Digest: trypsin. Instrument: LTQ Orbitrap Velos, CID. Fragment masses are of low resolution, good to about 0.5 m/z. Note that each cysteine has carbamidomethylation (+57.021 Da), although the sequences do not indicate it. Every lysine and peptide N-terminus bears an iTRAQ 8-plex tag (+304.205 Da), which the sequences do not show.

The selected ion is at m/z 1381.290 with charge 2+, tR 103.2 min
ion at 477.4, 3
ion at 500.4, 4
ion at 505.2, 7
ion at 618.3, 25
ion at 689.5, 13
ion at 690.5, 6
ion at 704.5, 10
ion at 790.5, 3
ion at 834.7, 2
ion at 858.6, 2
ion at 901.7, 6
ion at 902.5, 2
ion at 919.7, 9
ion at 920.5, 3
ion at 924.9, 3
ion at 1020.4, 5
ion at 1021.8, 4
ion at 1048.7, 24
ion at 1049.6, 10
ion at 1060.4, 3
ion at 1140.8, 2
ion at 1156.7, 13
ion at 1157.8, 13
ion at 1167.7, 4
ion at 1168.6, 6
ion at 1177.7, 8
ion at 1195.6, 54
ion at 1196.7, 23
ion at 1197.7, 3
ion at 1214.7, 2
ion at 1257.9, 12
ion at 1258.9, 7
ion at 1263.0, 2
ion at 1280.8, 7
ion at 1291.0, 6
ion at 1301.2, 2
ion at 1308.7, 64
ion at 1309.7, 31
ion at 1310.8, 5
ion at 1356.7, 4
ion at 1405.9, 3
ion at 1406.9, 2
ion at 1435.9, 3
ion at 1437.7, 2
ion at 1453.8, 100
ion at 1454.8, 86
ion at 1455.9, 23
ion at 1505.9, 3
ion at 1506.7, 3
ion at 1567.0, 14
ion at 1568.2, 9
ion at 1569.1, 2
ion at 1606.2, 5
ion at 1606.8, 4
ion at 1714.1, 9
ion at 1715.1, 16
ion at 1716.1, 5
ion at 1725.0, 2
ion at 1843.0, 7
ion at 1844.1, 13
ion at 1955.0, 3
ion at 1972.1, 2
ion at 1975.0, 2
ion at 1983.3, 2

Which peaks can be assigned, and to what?
500.4 is y_4, 704.5 is y_6 +GF, 1156.7 is y_10, 1257.9 is y_11 +T, 1356.7 is y_12 +V, 1453.8 is y_13 +P, 1567.0 is y_14 +L, 1714.1 is y_15 +F, 1843.0 is y_16 +E, 1972.1 is y_17 +E, 505.2 is b_2 +AE, 618.3 is b_3 +L, 689.5 is b_4 +A, 790.5 is b_5 +T, 919.7 is b_6 +E, 1048.7 is b_7 +E, 1195.6 is b_8 +F, 1308.7 is b_9 +L, 1405.9 is b_10 +P, 1435.9 is y_13-18, 1955.0 is y_17-17, 901.7 is b_6-18, 1177.7 is b_8-18, 477.4 is a_2, 1020.4 is a_7, 1167.7 is a_8, 1280.8 is a_9, 690.5 is b_4 M+1, 902.5 is b_6-18 M+1, 1049.6 is b_7 M+1, 1196.7 is b_8 M+1, 1258.9 is y_11 M+1, 1309.7 is b_9 M+1, 1406.9 is b_10 M+1, 1454.8 is y_13 M+1, 1568.2 is y_14 M+1

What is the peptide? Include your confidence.
AELATEEFLPVTPILEGFVILR (confident)

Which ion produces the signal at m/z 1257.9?
The peak at m/z 1257.9 is assigned to y_11, which represents the last 11 residues (TPILEGFVILR), charge 1+.

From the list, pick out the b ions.
b2, b3, b4, b5, b6, b7, b8, b9 and b10.